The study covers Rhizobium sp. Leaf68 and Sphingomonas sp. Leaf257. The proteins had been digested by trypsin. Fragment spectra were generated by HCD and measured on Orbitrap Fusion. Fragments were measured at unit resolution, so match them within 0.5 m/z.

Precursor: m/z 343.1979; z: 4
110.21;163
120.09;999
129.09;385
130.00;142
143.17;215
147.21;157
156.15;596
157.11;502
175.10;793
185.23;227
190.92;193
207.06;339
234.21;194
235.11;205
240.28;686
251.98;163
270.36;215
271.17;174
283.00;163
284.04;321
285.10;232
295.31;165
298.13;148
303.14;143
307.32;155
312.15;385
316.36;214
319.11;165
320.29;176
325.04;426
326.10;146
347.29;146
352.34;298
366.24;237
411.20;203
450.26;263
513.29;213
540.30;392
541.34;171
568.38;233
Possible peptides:
1. RKLDFAVEVHR | 99%
Modifications: none
Intensity explained: 41%
Bond coverage: 8 of 10
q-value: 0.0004
Source protein: histidine kinase (N4G62_06180, A0ABU5LNV8)
Location: 656-666
Measured neutral mass: 1368.762 Da
Peaks accounted for: 175.10 = y1 +R; 312.15 = y2 +H; 411.20 = y3 +V; 540.30 = y4 +E; 320.29 = y5^2+ +V; 325.04 = y8^3+ +DFA; 143.17 = b2^2+ +RK; 513.29 = b4 +LD; 366.24 = b6^2+ +FA; 129.09 = a1; 120.09 = F immonium; 541.34 = y4 isotope